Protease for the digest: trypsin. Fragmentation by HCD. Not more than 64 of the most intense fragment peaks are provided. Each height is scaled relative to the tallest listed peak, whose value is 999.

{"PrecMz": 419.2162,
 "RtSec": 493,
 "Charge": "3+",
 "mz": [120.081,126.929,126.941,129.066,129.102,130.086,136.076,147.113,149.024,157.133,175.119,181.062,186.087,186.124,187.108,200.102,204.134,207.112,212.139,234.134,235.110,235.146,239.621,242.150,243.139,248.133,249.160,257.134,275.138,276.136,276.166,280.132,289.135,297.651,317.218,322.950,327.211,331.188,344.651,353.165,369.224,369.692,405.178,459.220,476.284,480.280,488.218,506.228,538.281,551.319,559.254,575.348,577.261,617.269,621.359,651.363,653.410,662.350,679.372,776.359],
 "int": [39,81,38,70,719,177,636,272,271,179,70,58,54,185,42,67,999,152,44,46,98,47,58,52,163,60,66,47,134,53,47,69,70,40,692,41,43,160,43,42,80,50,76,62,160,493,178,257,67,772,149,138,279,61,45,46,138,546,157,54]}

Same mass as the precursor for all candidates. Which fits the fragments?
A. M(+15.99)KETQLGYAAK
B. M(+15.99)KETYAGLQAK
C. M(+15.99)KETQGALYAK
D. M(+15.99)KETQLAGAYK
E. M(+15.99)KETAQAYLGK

Chosen: E (M(+15.99)KETAQAYLGK).

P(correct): 99%
Assigned peaks:
* 129.102 = y1-H2O
* 130.086 = y1-NH3
* 136.076 = imm Y
* 147.113 = y1
* 186.124 = y2-H2O
* 187.108 = y2-NH3
* 200.102 = internal AQ
* 204.134 = y2
* 212.139 = b2-CH4SO
* 276.136 = b2
* 276.166 = y5++
* 280.132 = b5-H2O++
* 289.135 = b5++
* 317.218 = y3
* 344.651 = b6-NH3++
* 353.165 = b6++
* 405.178 = b3
* 480.280 = y4
* 488.218 = b4-H2O
* 506.228 = b4
* 551.319 = y5
* 559.254 = b5-H2O
* 577.261 = b5
* 662.350 = y6-NH3
* 679.372 = y6
* 776.359 = b7